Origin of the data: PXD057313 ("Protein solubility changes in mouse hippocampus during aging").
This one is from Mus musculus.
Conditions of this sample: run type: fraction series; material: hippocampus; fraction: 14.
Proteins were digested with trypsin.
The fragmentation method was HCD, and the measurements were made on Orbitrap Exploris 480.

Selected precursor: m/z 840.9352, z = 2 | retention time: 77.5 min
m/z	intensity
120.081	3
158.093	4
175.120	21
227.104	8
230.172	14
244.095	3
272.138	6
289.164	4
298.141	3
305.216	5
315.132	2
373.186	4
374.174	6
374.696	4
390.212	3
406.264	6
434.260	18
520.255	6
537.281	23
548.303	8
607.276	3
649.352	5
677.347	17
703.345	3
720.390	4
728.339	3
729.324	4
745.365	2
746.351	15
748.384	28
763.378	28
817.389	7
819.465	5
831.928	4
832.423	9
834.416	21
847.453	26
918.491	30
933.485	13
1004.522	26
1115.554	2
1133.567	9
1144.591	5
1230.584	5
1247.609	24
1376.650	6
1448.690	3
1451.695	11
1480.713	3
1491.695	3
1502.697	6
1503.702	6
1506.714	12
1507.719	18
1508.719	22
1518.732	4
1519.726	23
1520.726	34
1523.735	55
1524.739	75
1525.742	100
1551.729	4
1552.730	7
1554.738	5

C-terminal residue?
R, that is, arginine.

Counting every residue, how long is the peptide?
12 amino acid residues.

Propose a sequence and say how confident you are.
{"(tmtpro)-ENEAVAPEFTNR": "confident, 99%"}

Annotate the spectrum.
120.081 imm F, 158.093 y1-NH3, 175.120 y1, 227.104 internal PE, 244.095 internal NE, 272.138 y2-NH3, 289.164 y2, 298.141 internal APE, 305.216 whole tag, 315.132 internal NEA, 373.186 y3-NH3, 374.174 internal PEF, 390.212 y3, 406.264 a1, 434.260 b1, 520.255 y4-NH3, 537.281 y4, 548.303 b2, 649.352 a3, 677.347 b3, 720.390 a4, 745.365 y6-H2O, 746.351 y6-NH3, 748.384 b4, 763.378 y6, 817.389 y7-NH3, 831.928 parent-H2O(2+), 832.423 parent-NH3(2+), 834.416 y7, 847.453 b5, 918.491 b6, 933.485 y8, 1004.522 y9, 1115.554 y10-H2O, 1133.567 y10, 1144.591 b8, 1230.584 y11-NH3, 1247.609 y11